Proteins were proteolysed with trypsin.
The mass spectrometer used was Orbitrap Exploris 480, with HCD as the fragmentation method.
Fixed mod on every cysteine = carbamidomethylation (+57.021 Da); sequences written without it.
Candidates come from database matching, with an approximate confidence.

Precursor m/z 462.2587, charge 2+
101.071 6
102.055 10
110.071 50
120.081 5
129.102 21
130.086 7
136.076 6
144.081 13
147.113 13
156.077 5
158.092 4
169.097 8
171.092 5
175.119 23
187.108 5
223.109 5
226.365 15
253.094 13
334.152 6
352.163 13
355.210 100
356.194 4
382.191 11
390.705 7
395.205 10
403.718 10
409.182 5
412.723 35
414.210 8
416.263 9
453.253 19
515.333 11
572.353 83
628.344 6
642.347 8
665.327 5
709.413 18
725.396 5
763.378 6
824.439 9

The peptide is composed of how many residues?
It contains 8 residues.

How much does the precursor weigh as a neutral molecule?
That works out to 922.503 Da: (m/z − 1.00728) × 2.

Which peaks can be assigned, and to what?
175.12 y1 +R | 416.26 y3 +QI | 515.33 y4 +V | 572.35 y5 +G | 709.41 y6 +H | 355.21 y6^2+ | 824.44 y7 +D | 412.72 y7^2+ | 352.16 b3 +VDH | 409.18 b4 +G | 158.09 y1-17 | 403.72 y7-18^2+ | 334.15 b3-18 | 187.11 a2 | 453.25 prec-18^2+ | 253.09 internal DH | 101.07 immonium Q | 110.07 immonium H

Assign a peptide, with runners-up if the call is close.
VDHGVQIR
Est. probability: 99%

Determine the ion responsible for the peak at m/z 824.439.
m/z 824.439 = y7; the last 7 residues (DHGVQIR), charge 1+.

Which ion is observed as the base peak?
m/z 355.210 is labelled y6^2+, which refers to the last 6 residues (HGVQIR), charge 2+.

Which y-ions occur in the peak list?
y1, y3, y4, y5, y6 and y7.

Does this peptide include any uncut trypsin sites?
There are none.